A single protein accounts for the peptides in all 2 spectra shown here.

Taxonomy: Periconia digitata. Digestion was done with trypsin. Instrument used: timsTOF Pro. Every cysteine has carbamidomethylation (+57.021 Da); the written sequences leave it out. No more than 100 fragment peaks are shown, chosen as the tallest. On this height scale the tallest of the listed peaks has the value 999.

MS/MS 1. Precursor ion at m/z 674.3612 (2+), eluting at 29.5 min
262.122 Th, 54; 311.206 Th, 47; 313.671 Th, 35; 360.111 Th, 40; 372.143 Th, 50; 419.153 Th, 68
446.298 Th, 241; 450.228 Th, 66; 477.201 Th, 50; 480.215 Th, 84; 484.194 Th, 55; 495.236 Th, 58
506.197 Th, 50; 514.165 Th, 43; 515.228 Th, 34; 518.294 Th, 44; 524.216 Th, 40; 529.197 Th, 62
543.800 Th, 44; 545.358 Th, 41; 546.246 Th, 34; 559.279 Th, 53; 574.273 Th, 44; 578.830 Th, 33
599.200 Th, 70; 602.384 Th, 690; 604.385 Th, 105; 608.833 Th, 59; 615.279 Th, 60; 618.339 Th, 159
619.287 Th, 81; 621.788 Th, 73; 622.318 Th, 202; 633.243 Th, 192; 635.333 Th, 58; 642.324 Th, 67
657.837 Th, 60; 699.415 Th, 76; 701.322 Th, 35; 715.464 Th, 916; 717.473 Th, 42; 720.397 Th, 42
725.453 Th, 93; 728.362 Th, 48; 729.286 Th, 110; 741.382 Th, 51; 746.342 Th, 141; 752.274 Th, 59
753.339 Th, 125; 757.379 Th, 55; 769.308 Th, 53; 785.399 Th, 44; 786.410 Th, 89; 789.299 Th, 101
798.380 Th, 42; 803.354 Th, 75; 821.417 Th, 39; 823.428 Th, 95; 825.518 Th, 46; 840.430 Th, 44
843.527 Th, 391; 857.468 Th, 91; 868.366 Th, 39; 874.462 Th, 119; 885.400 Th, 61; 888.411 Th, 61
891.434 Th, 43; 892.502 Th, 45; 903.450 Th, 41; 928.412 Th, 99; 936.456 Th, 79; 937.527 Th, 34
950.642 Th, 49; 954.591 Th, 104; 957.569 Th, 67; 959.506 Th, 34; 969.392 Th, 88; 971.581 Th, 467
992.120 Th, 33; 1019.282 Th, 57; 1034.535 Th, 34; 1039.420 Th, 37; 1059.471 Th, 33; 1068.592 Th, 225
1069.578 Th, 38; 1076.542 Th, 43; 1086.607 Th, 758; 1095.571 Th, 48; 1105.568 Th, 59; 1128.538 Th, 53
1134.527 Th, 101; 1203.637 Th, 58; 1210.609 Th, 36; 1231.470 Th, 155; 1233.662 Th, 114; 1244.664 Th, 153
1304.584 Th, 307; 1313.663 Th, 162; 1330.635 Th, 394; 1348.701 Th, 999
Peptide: NFDQQLGVSIVK (0.99)
Annotated peaks:
262.122: b2
360.111: b3-17
446.298: y4
543.800: y10^2+
545.358: y5
602.384: y6
608.833: y11-17^2+
715.464: y7
746.342: b6
803.354: b7
825.518: y8-18
843.527: y8
885.400: b8-17
971.581: y9
1068.592: y10-18
1069.578: y10-17
1086.607: y10
1233.662: y11

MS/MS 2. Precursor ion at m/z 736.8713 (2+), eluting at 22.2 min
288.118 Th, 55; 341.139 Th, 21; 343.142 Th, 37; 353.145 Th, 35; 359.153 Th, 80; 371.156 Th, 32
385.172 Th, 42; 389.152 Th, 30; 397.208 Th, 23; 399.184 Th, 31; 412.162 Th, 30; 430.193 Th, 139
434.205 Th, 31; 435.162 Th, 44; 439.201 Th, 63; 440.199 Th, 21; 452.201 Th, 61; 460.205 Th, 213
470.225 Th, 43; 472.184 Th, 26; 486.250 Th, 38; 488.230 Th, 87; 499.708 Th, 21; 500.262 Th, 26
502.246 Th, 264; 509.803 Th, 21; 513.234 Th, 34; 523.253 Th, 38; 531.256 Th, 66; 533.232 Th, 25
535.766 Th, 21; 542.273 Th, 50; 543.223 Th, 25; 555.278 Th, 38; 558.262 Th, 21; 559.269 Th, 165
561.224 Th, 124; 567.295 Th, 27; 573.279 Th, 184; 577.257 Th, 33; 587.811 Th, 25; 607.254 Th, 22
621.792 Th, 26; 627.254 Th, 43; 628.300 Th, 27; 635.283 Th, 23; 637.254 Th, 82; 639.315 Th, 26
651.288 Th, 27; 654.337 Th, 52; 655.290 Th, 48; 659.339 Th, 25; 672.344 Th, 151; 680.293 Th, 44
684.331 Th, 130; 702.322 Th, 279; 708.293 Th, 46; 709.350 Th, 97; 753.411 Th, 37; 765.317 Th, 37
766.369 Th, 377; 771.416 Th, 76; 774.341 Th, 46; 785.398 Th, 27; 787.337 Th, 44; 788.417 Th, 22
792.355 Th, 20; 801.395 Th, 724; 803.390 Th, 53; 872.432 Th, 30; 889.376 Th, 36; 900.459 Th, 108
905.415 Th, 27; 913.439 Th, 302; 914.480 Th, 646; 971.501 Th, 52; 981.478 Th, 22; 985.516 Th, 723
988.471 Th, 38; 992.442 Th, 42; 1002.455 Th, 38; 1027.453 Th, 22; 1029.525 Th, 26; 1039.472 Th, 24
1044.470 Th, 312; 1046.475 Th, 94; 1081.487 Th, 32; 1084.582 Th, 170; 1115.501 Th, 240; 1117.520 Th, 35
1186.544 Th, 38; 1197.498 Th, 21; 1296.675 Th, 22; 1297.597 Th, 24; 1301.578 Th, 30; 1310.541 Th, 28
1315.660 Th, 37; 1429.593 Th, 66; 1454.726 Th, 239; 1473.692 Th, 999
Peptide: GTTEVAIVEAPEEK (0.99)
Annotated peaks:
371.156: b4-18
470.225: b5-18
488.230: b5
502.246: y4
555.278: y5-18
559.269: b6
573.279: y5
654.337: b7-18
672.344: b7
702.322: y6
753.411: b8-18
771.416: b8
801.395: y7
900.459: b9
914.480: y8
971.501: b10
985.516: y9
1084.582: y10
1296.675: y12-18

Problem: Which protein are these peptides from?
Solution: Heat shock protein 60 (PDIGIT_LOCUS6736, A0A9W4UG47).

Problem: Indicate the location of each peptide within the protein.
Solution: NFDQQLGVSIVK (466-477), GTTEVAIVEAPEEK (551-564).

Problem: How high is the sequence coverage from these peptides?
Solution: 4%, that is 26 of 589 residues.